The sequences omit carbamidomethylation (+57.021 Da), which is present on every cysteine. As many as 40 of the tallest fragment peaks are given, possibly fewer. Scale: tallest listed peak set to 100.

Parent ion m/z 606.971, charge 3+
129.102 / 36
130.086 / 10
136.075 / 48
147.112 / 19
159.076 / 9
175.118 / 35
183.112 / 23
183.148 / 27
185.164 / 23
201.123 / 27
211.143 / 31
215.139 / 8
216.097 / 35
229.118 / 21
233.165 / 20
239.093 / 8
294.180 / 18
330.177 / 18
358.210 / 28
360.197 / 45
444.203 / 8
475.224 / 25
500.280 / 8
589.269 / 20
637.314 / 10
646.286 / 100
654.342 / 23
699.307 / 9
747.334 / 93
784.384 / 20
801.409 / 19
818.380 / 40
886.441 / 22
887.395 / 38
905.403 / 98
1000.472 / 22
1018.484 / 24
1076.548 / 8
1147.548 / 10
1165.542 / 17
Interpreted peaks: {"175.118": "y1+ +R", "360.197": "y3+ +AN", "475.224": "y4+ +D", "589.269": "y5+ +N", "646.286": "y6+ +G", "747.334": "y7+ +T", "818.380": "y8+ +A", "905.403": "y9+ +S", "1018.484": "y10+ +I", "1165.542": "y11+ +F", "229.118": "b2+ +LD", "444.203": "b4+ +TN", "654.342": "b6+ +PL", "801.409": "b7+ +F", "887.395": "y9-H2O+", "1000.472": "y10-H2O+", "1147.548": "y11-H2O+", "637.314": "b6-NH3+", "784.384": "b7-NH3+", "201.123": "a2+", "159.076": "int(SA)", "183.148": "int(PL-CO)", "211.143": "int(PL)", "216.097": "int(TN)", "358.210": "int(PLF)"}
Matches:
1) LDTNPLFISATGNDANR (prob. 99%)
Elemental formula: C77H123N23O28
Calculated monoisotopic mass: 1817.8908 Da
Intensity explained: 75%
Backbone bonds with an ion: 12 of 16
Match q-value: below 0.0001
Species: Mytilus edulis
Precursor neutral mass: 1817.891 Da

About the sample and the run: Sample: Mytilus edulis. Sample details: material: digestive gland mitochondria; extract: phosphoprotein enrichment; treatment: normoxic control. Protein cleavage by trypsin. Mass spectrometer used: Q Exactive.